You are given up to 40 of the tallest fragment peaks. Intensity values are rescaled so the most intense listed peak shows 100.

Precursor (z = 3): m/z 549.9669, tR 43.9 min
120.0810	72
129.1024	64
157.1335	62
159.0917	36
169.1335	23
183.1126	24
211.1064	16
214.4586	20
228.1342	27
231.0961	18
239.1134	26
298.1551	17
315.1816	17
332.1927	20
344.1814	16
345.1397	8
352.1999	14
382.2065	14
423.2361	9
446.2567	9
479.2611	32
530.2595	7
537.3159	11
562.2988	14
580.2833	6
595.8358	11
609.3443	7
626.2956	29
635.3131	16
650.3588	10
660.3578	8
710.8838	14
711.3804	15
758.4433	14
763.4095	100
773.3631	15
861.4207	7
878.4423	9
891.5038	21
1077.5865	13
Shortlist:
#1 LNTELWKPESFRK, 0.99
Mods: none | Monoisotopic mass: 1646.8780 Da | Precursor error: +0.5 ppm | Matched intensity: 57% | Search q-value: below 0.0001 | Taxon: Mus musculus | Precursor neutral mass: 1646.879 Da
Marked peaks: y6 763.4095, immonium F 120.0810, y1-18 129.1024, immonium W 159.0917, b2 228.1342, y7 891.5038, int TE 231.0961, int WK 315.1816, b2-17 211.1064, int TEL 344.1814, y11^2 isotope 711.3804, y11^2 710.8838, y6^2 382.2065, y8 1077.5865, y4 537.3159, y9^2 595.8358, y7^2 446.2567, y10^2 660.3578, int NTE 345.1397, int TELW 530.2595
Probably co-isolated: AITHLNNNFM(+15.99)FGQK/3 at m/z 550.94, with y3 332.1927, b4 423.2361, y4 479.2611, y5 626.2956, b6 650.3588, y6 773.3631, b8 878.4423

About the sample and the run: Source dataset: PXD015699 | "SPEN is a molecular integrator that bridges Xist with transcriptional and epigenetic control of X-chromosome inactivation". The sample was taken from Mus musculus. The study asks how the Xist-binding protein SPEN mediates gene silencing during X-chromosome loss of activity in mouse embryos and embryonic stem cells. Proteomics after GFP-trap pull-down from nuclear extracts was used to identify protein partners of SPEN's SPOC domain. Sample details: material: nuclear extract; extract: GFP-trap immunoprecipitate. Proteolysis: trypsin. Spectra were acquired by HCD fragmentation; the instrument was Q Exactive HF-X.